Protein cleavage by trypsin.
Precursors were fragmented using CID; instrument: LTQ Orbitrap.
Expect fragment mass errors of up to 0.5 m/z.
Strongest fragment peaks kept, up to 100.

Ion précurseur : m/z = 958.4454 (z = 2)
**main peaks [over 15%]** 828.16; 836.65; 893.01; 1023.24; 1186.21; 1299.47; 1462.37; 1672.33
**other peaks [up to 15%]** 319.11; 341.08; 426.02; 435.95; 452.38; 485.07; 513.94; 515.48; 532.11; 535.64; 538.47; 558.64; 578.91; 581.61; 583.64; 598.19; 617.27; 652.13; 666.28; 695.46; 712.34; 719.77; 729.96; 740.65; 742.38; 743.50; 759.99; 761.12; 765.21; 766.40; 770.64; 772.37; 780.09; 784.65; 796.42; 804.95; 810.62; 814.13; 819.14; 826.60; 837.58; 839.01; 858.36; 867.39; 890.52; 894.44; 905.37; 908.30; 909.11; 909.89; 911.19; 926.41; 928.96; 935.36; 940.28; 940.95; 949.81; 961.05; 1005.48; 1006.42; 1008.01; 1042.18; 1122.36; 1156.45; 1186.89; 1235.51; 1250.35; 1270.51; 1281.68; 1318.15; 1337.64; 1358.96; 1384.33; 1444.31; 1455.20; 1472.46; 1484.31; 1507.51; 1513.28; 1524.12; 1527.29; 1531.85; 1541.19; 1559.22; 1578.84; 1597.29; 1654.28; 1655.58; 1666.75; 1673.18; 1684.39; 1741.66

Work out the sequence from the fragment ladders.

In neutral form, the 2+ precursor at m/z 958.4454 has a mass of 1914.876 Da.

The y ladder begins at 19.018 (water plus a proton) and is read from the C-terminus:
y(n) 780.09: +761.07 = residues left unassigned
y(n) 908.30: +128.21 = K/Q
y(n) 1023.24: +114.94 = D
y(n) 1186.21: +162.97 = Y
y(n) 1299.47: +113.26 = L/I
y(n) 1462.37: +162.90 = Y
y(n) 1672.33: +209.96 = perhaps L/I + P (order unknown)
Whole peptide (MH+) minus the last y ion: 243.55 = perhaps D + K/Q, or E + N, or G + W, or R + S (order unknown)

b series (read from the N-terminus; start 1.007, a proton):
b(n) 617.27: +616.26 = residues left unassigned
b(n) 729.96: +112.69 = L/I
b(n) 893.01: +163.05 = Y
b(n) 1250.35: +357.34 = residues left unassigned
b(n) 1484.31: +233.96 = perhaps A + Y, or F + S, or H + P, or M(+15.99) + S (order unknown)
b(n) 1597.29: +112.98 = L/I
b(n) 1684.39: +87.10 = S
b(n) 1741.66: +57.27 = G
What is left from the last b ion to MH+ less water: 156.21 = R

From b 1250.35, y 780.09 and the neutral mass: 113.55 = N

These steps get as far as (243.55 Da)(209.96 Da)YLYD(K/Q)N(233.96 Da)LSGR, leaving the gaps open. L = Leu or Ile.

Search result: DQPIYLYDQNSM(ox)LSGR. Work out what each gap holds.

243.55: DQ, 243.086 by calculation
209.96: PI, 210.137 by calculation
233.96: SM(ox), 234.067 by calculation
Total: 1914.878 Da calculated, 1914.876 Da from the precursor.

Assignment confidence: firm
Fragment ions:
m/z 836.65: y(14)(2+)
m/z 1672.33: y(14)
m/z 1186.21: y(10)
m/z 1023.24: y(9)
m/z 893.01: b(7)
m/z 1462.37: y(12)
m/z 1299.47: y(11)
m/z 828.16: y(14)-H2O(2+) or y(14)-NH3(2+)
m/z 1597.29: b(13)
m/z 617.27: b(5)
m/z 729.96: b(6)
m/z 908.30: y(8)
m/z 1250.35: b(10)
m/z 780.09: y(7)
m/z 1655.58: y(14)-NH3
m/z 1484.31: b(12)
m/z 1684.39: b(14)
m/z 435.95: b(4)-H2O
m/z 1673.18: y(14) isotope
m/z 1444.31: y(12)-H2O
m/z 1741.66: b(15)
m/z 909.11: y(8) isotope